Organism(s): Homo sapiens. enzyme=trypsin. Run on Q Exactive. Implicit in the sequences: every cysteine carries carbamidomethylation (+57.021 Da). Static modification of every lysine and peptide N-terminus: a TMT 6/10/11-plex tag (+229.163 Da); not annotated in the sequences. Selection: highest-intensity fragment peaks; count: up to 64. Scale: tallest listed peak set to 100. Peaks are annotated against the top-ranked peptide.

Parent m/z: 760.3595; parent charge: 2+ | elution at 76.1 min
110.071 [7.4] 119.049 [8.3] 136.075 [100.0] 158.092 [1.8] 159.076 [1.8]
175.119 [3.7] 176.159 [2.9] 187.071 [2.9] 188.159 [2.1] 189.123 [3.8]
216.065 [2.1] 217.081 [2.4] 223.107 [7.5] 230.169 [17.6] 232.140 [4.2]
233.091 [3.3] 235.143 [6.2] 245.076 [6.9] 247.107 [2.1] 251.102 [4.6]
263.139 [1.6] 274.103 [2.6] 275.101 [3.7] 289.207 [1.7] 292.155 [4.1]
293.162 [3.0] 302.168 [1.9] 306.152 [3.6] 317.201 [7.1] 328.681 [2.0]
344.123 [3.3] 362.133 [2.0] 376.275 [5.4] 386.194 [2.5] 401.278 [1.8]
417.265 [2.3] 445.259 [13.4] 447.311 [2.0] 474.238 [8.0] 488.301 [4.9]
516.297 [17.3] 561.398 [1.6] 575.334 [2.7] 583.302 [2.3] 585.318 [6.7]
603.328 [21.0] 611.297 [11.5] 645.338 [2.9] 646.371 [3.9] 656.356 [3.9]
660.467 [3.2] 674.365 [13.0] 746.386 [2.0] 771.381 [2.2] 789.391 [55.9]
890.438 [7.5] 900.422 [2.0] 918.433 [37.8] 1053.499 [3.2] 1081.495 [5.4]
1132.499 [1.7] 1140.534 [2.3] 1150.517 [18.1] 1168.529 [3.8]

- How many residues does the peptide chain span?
  Its length is 12 residues.

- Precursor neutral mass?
  1518.704 Da = 2 × (m/z − 1.00728).

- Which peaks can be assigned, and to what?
  y(2) (189.123) | b(1) (317.201) | b(2) (445.259) | b(3) (516.297) | b(4) (603.328) | b(5) (674.365) | b(6) (789.391) | b(7) (918.433) | b(8) (1081.495) | b(9) (1168.529) | b(4)-H2O (585.318) | b(5)-H2O (656.356) | b(6)-H2O (771.381) | b(7)-H2O (900.422) | b(9)-H2O (1150.517) | a(1) (289.207) | a(2) (417.265) | a(3) (488.301) | a(4) (575.334) | a(5) (646.371) | a(7) (890.438) | a(8) (1053.499) | a(9) (1140.534) | int AS (159.076) | int AD (187.071) | int DE-CO (217.081) | int YS-CO (223.107) | int YS-H2O (233.091) | int YV-CO (235.143) | int DE (245.076) | int YS (251.102) | int YV (263.139) | int SAD (274.103) | immonium Y (136.075) | whole tag (230.169)

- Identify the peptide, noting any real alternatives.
  SQASADEYSYVA [99%]

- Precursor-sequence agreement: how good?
  Calculated m/z: 760.3593; error: +0.2 ppm.

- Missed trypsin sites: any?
  None.

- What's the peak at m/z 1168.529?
  The m/z 1168.529 peak is b(9), meaning the first 9 residues (SQASADEYS), charge 1+.